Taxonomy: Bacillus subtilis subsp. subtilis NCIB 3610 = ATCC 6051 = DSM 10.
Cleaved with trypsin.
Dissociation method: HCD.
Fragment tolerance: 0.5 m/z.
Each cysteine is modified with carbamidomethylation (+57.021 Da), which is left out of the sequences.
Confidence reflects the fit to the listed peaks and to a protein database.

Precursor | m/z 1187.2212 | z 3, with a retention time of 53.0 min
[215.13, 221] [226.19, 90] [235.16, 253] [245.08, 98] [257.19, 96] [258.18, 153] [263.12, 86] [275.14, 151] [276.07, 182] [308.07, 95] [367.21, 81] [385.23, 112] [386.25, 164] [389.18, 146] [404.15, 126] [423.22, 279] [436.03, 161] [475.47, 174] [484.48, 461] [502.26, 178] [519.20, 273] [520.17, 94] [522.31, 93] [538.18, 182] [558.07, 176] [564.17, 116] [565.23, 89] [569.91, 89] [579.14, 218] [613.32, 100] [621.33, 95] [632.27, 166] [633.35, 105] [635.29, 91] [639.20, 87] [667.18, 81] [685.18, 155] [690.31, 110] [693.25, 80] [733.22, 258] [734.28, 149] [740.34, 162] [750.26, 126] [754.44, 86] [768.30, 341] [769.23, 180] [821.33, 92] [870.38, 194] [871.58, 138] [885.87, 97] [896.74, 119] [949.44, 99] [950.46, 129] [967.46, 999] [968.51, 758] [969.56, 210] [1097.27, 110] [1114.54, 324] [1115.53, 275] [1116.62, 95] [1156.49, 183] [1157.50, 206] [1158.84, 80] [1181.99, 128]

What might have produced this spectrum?
TLSTVEHPQYIVFCDFDETYFPHTIDEQK
Confidence: 99%

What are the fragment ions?
215.13 b2, 275.14 y2, 367.21 y6 2+, 404.15 y3, 484.48 y8 2+, 502.26 b5, 519.20 y4, 520.17 y4 iso1, 613.32 b6-H2O, 632.27 y5, 635.29 b11 2+, 733.22 y6, 734.28 y6 iso1, 740.34 a7, 754.44 y12 2+, 768.30 b7, 769.23 b7 iso1, 870.38 y7, 871.58 y7 iso1, 885.87 y14 2+, 949.44 y8-H2O, 950.46 y8-NH3, 967.46 y8, 968.51 y8 iso1, 1114.54 y9, 1115.53 y9 iso1, 1156.49 b10

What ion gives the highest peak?
m/z 967.46 is y8: the last 8 residues (PHTIDEQK), charge 1+.

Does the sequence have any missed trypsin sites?
No missed cleavages.

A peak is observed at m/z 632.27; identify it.
The ion observed at m/z 632.27 is y5. It represents the last 5 residues (IDEQK), charge 1+.

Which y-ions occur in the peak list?
y2, y3, y4, y5, y6, y7, y8, y9, y12 and y14.